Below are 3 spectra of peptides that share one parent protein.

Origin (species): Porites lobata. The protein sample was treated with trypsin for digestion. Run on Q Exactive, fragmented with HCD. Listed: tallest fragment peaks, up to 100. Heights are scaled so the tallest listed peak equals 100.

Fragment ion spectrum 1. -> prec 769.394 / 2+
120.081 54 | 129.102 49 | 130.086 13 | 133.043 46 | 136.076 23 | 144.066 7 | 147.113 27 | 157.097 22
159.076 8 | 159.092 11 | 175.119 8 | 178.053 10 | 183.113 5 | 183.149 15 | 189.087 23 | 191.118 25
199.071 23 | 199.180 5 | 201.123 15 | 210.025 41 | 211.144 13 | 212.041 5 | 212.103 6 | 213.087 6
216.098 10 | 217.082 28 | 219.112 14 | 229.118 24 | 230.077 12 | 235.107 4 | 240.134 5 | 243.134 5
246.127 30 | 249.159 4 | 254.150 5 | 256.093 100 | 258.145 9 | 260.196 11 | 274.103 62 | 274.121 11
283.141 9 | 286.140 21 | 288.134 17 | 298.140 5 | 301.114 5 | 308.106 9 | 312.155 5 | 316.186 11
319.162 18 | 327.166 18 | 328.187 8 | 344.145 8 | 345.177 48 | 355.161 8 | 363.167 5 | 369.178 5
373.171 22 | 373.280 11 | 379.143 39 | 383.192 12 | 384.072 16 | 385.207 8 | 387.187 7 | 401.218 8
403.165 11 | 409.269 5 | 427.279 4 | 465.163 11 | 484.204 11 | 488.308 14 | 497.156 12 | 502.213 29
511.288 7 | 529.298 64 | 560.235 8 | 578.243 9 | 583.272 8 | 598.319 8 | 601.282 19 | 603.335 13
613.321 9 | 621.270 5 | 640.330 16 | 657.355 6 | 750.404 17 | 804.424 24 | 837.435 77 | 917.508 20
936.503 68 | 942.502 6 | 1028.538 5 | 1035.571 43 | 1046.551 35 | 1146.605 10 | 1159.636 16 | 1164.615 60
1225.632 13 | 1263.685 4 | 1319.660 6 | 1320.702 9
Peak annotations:
y1	147.113
y3	319.162
y5	529.298
y6	657.355
y7	804.424
y8	917.508
y9	1046.551
y10	1159.636
y11	1319.660
b2	219.112
b3	379.143
b5	621.270
y1-H2O	129.102
y1-NH3	130.086
y5-H2O	511.288
y6-NH3	640.330
y9-H2O	1028.538
a2	191.118
internal IGD	286.140
internal PIGD	383.192
internal C[Carbamidomethyl]IE	403.165
immonium F	120.081
immonium C(cam)	133.043
Top hit: AFC[Carbamidomethyl]IELFQPIGDK
Match confidence: 0.99

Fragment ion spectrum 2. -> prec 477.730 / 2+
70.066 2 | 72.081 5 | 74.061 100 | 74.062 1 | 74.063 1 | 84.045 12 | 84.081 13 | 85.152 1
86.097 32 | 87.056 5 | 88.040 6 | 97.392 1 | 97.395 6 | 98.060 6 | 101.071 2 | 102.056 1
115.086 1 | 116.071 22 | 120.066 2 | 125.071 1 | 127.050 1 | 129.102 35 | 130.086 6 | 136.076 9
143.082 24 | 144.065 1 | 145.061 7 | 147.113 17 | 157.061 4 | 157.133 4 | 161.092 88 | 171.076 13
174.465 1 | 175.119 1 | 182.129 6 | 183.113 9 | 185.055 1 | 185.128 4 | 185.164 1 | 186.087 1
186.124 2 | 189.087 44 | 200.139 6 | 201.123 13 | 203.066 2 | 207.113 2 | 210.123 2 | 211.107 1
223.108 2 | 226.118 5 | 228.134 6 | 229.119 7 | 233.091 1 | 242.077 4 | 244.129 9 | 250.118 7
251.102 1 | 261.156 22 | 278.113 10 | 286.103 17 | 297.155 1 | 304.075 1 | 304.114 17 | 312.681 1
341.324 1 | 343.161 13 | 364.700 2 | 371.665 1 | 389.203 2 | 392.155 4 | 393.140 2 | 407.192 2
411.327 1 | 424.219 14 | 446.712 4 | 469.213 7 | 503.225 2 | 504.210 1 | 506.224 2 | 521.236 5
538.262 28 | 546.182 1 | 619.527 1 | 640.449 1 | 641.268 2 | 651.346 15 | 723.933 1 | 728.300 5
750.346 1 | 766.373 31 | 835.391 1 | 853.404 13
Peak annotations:
y1	147.113
y2	261.156
y3	424.219
y4	538.262
y5	651.346
y6	766.373
y7	853.404
b2	189.087
b3	304.114
y1-H2O	129.102
y1-NH3	130.086
y2-NH3	244.129
y3-NH3	407.192
y4-NH3	521.236
y7-H2O	835.391
b2-H2O	171.076
b3-H2O	286.103
a1	74.061
a2	161.092
parent-NH3 2+	469.213
internal SD-H2O	185.055
internal IN-CO	200.139
internal DI-CO	201.123
internal SD	203.066
internal IN	228.134
internal DI	229.119
internal NY-CO	250.118
internal NY	278.113
internal DIN	343.161
internal NYN	392.155
internal DINY	506.224
immonium K-NH3	84.081
immonium L/I	86.097
immonium N	87.056
immonium D	88.040
immonium Y	136.076
Top hit: TSDINYNK
Match confidence: 0.99

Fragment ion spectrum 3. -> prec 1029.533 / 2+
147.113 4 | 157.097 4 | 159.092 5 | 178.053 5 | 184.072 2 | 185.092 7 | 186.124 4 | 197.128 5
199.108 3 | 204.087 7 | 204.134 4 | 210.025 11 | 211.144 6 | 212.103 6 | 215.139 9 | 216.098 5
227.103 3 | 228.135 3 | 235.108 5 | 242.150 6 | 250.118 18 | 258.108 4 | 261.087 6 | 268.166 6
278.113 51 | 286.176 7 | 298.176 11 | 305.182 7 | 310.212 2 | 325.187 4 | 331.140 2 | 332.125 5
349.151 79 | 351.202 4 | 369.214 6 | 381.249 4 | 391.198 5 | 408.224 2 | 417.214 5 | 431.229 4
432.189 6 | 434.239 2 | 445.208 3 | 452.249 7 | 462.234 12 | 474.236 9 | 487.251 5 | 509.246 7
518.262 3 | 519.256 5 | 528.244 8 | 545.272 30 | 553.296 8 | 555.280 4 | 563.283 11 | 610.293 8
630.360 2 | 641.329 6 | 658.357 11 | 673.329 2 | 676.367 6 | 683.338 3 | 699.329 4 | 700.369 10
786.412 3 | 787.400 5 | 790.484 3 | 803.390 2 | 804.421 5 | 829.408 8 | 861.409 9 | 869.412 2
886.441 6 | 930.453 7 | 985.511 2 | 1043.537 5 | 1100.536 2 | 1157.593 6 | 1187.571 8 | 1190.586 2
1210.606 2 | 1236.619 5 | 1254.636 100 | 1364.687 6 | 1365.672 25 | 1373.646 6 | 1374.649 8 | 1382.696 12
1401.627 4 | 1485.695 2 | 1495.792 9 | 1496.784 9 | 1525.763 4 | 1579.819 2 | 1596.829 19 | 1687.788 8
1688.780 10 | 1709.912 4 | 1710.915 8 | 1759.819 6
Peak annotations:
y1	147.113
y2	204.134
y3	305.182
y4	452.249
y5	553.296
y6	700.369
y7	829.408
y8	930.453
y9	1043.537
y10	1157.593
y11	1254.636
y12	1382.696
y13	1495.792
y14	1596.829
y15	1709.912
b2	278.113
b3	349.151
b4	462.234
b5	563.283
b6	676.367
b7	804.421
y2-H2O	186.124
y4-H2O	434.239
y6-NH3	683.338
y11-H2O	1236.619
y12-H2O	1364.687
y12-NH3	1365.672
b2-NH3	261.087
b3-H2O	331.140
b3-NH3	332.125
b4-NH3	445.208
b5-H2O	545.272
b6-H2O	658.357
b7-H2O	786.412
b7-NH3	787.400
a2	250.118
internal LT-H2O	197.128
internal PN	212.103
internal LT	215.139
internal NL	228.135
internal YA	235.108
internal LQ	242.150
internal ALT-H2O	268.166
internal ALT	286.176
internal PNL	325.187
internal PNLTE	555.280
y13 isotope	1496.784
y15 isotope	1710.915
Top hit: NYALTLQPNLTEFTFTGK
Match confidence: 0.99

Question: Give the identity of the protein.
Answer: Aminopeptidase (PLOB_00022238, A0ABN8NND9).

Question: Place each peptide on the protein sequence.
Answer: NYALTLQPNLTEFTFTGK (68-85), TSDINYNK (122-129), AFCIELFQPIGDK (678-690).

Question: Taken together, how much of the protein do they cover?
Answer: Out of 914 residues, 39; that is 4%.